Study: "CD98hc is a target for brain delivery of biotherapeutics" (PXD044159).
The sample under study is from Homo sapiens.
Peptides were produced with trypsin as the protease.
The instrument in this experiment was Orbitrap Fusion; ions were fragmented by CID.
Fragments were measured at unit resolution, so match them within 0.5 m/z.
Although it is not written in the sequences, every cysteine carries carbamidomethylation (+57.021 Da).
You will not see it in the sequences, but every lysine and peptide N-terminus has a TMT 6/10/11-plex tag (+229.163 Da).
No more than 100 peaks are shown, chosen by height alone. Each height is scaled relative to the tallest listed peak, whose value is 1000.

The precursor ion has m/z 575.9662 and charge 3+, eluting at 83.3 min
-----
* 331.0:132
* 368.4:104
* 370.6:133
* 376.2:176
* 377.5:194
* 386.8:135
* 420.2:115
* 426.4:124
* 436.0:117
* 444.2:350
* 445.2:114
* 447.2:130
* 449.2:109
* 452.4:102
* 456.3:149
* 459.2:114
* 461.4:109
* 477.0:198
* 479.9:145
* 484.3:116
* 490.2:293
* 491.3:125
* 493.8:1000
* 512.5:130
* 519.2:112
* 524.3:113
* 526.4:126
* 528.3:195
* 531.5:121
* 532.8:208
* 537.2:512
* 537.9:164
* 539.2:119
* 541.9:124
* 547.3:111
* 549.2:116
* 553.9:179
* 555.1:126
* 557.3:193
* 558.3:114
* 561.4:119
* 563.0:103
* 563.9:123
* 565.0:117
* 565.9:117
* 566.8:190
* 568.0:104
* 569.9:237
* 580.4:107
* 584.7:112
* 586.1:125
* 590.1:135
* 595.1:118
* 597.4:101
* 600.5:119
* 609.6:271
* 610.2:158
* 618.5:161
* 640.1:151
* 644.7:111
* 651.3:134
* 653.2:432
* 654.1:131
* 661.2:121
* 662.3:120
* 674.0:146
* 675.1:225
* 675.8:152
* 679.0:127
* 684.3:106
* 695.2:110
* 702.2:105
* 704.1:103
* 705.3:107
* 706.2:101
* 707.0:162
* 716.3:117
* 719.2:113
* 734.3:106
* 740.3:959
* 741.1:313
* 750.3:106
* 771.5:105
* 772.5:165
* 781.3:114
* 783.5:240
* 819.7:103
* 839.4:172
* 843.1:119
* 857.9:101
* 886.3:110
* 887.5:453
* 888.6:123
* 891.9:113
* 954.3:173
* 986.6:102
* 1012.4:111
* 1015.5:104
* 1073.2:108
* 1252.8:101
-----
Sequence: LLTSQDVSYDEAR
Probability correct: 0.99
Elemental formula: C71[13C]4H121N18[15N]O27 | Calculated mass: 1724.8784 Da | Mass error: -0.9 ppm | Cleavages seen: 8 of 12 | Protein match: Spectrin beta chain, erythrocytic (SPTB, P11277) | Protein positions: 1294-1306 | Neutral mass: 1724.877 Da | Order not shown by the fragments: L1-L2, D10-R13
Fragment matches:
y6²⁺: 370.6
y7²⁺: 420.2
b6²⁺: 444.2
b2: 456.3
y4: 490.2
y4 isotope: 491.3
b7²⁺: 493.8
b8²⁺: 537.2
y9²⁺: 541.9
b3: 557.3
y5: 653.2
y5 isotope: 654.1
y6: 740.3
y6 isotope: 741.1
y7: 839.4
b6: 887.5
b6 isotope: 888.6
y8: 954.3
b7: 986.6